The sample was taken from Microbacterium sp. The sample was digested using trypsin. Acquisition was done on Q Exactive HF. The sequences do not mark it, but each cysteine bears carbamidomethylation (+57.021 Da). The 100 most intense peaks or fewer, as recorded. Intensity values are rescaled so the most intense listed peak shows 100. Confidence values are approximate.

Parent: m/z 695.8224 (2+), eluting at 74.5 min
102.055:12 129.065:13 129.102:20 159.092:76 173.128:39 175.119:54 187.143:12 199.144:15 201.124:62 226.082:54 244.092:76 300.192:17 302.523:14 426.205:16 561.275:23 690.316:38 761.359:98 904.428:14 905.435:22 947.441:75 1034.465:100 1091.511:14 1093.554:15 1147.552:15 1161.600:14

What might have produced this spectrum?
ENLSWAEWAER
Reliability: 99%

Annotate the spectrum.
ion	m/z
a1+	102.055
imm(W)	159.092
internal-LS-CO	173.128
y1+	175.119
internal-LS	201.124
b2-H2O+	226.082
b2+	244.092
b4-H2O+	426.205
y4+	561.275
y5+	690.316
y6+	761.359
y7+	947.441
y8+	1034.465
y9+	1147.552

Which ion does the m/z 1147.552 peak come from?
m/z 1147.552 is due to y9+, that is, the last 9 residues (LSWAEWAER), charge 1+.

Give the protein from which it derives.
ROK family protein (PWF71_07580, A0AAJ6AQN5, Microbacterium maritypicum), residues 178 to 188 (not unique: other genes encoding it, 2).

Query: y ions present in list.
y1, y4, y5, y6, y7, y8 and y9.